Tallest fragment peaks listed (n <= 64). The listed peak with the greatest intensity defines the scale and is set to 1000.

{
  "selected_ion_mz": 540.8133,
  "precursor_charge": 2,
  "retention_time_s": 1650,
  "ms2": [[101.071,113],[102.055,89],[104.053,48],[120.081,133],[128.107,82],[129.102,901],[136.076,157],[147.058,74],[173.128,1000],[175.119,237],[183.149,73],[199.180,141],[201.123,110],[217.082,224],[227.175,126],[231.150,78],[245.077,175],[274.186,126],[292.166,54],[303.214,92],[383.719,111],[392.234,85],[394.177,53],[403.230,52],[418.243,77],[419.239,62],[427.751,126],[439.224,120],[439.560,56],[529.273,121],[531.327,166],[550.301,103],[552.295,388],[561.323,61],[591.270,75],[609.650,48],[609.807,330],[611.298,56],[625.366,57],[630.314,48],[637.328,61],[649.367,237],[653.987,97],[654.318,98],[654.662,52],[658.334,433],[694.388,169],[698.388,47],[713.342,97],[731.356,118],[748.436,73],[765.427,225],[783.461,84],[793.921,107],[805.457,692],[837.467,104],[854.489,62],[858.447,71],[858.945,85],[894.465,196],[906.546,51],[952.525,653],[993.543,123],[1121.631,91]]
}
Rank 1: KFGVVFEVR (confidence 99%)
Mods: none
Formula: C52H81N13O12
Calculated mass: 1079.6128 Da
Precursor mass error: -0.7 ppm
Matched intensity: 25%
Protein: Aspartokinase (Amuc_1965, B2UNR2)
Position in protein: 221-229
Taxon: Akkermansia muciniphila
Observed mass: 1079.612 Da
Order taken from the database: none
Fragment assignments: y_7 (805.457); y_8 (952.525); y_5 (649.367); y_1 (175.119); b_5 (531.327); imm. F (120.081); y_2 (274.186); y_4 (550.301); imm. E (102.055); y_6 (748.436); y_3 (403.230)

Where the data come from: Sample origin: Akkermansia muciniphila ATCC BAA-835. Conditions of this sample: strain: MucT (ATCC BAA-835); material: cells; medium: basal medium; treatment: vehicle control; time: 21 h. The protease used was trypsin. Run on Orbitrap Exploris 480, fragmented with HCD.